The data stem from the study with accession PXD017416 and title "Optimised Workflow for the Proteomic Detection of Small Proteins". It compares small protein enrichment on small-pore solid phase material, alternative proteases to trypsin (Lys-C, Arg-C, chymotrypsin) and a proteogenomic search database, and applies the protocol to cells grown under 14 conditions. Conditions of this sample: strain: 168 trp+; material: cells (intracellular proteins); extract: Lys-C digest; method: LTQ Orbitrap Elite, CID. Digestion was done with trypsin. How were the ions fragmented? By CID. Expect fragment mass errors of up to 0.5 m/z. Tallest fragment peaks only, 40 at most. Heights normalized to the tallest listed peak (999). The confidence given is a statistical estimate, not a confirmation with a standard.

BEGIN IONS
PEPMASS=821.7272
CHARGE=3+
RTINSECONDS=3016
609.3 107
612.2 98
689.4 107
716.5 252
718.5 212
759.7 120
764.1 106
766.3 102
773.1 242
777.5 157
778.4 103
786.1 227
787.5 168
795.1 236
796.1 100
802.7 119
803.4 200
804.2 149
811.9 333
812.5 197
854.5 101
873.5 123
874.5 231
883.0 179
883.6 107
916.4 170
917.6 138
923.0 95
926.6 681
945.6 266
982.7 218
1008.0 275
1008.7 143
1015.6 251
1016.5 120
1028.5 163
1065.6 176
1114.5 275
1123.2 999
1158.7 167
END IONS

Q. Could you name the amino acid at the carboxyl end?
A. K (lysine).

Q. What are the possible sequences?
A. FADDYSGYIRDSQAGVLDELTK
Conf.: 99%
Also possible: none close

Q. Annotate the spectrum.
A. b5 (612.2), y13^2 (716.5), y6 (718.5), y14^2 or y21^3 (773.1), y15^2 (854.5), b16^2 (873.5), y8 (874.5), y16^2 (883.0), y17^2 (926.6), y9 (945.6), y18^2 (1008.0), y19^2 (1065.6), y20^2 (1123.2), y21^2 (1158.7)

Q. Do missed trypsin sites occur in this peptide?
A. 1; cleavage was missed after R10.